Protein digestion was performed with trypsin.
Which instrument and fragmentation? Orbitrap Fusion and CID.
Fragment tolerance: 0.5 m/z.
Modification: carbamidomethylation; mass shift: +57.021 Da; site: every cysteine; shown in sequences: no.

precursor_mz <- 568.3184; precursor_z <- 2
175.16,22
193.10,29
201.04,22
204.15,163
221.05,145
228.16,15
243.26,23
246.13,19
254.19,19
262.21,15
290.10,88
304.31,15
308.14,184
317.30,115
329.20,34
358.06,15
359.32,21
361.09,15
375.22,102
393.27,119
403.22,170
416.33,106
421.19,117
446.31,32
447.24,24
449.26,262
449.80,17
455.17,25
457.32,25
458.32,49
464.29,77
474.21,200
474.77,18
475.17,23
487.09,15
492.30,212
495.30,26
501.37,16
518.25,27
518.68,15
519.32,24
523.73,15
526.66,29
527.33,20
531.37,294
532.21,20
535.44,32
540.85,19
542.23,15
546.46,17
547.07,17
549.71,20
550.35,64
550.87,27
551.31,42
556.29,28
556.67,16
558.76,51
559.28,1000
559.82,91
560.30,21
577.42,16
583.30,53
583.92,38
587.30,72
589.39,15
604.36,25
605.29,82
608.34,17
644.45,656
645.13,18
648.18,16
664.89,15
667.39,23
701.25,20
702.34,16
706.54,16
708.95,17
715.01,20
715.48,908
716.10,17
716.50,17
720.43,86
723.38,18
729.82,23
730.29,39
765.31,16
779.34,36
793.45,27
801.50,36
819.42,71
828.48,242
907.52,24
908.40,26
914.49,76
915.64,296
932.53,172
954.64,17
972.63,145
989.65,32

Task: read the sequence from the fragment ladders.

The precursor's neutral mass is 1134.622 Da, given m/z 568.3184 and charge 2+.

Beginning at water plus a proton (19.018), read the y ions from the C-terminus:
y2 204.15: +185.13 = possibly A + N, or G + K/Q (order not shown)
y3 317.30: +113.15 = L/I
y4 416.33: +99.03 = V
y5 531.37: +115.04 = D
y6 644.45: +113.08 = L/I
y7 715.48: +71.03 = A
y8 828.48: +113.00 = L/I
y9 915.64: +87.16 = S
y10 972.63: +56.99 = G
The gap from the last y ion to the whole peptide (MH+) is 163.00, which corresponds to Y

b series, N-terminal residue first, counted from a proton (1.007):
b2 221.05: +220.04 = possibly G + Y (order not shown)
b3 308.14: +87.09 = S
b4 421.19: +113.05 = L/I
b5 492.30: +71.11 = A
b6 605.29: +112.99 = L/I
b7 720.43: +115.14 = D
b8 819.42: +98.99 = V
b9 932.53: +113.11 = L/I
b10 989.65: +57.12 = G
Beyond the last b ion, up to the whole peptide (MH+, less water): 127.97 = K/Q

Answer: the peptide is YGSLALDVIGK, with calculated mass 1134.628 Da. The masses do not tell L from I or K from Q, so that choice is not read from the ladders.

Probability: 0.99
Matched peaks: 559.28 p-18(2+); 715.48 y7; 644.45 y6; 915.64 y9; 531.37 y5; 828.48 y8; 492.30 b5; 474.21 b5-18; 308.14 b3; 932.53 b9; 403.22 b4-18; 204.15 y2; 221.05 b2; 972.63 y10; 393.27 a4; 421.19 b4; 317.30 y3; 416.33 y4; 290.10 b3-18; 720.43 b7; 605.29 b6; 464.29 a5; 914.49 b9-18; 587.30 b6-18; 819.42 b8; 458.32 y9(2+); 801.50 b8-18; 989.65 b10; 193.10 a2; 532.21 y5 isotope